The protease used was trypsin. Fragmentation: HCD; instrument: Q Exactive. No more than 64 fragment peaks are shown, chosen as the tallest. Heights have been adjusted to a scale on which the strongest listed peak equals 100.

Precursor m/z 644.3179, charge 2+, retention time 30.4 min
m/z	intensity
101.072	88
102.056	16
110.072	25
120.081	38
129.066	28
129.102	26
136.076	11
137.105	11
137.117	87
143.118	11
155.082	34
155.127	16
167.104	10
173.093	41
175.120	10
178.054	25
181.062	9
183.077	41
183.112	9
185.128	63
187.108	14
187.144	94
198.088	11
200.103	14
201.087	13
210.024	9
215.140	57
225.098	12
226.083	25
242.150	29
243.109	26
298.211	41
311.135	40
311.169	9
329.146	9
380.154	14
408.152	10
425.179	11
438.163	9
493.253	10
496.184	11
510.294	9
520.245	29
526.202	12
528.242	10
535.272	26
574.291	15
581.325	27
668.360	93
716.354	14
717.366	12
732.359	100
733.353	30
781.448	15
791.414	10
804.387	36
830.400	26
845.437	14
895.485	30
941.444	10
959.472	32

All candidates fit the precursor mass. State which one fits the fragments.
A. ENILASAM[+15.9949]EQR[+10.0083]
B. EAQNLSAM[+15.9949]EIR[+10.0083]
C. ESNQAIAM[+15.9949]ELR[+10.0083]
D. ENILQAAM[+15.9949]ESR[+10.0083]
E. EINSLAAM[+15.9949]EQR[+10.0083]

Answer: B, EAQNLSAM[+15.9949]EIR[+10.0083].

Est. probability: 99%
Matched peaks:
101.07  imm Q
102.06  a1
173.09  a2
183.08  b2-18
185.13  y1
201.09  b2
298.21  y2
311.14  b3-18
329.15  b3
425.18  b4-18
510.29  y4-64
535.27  y9-18(2+)
574.29  y4
581.33  y5-64
668.36  y6-64
732.36  y6
781.45  y7-64
845.44  y7
895.49  y8-64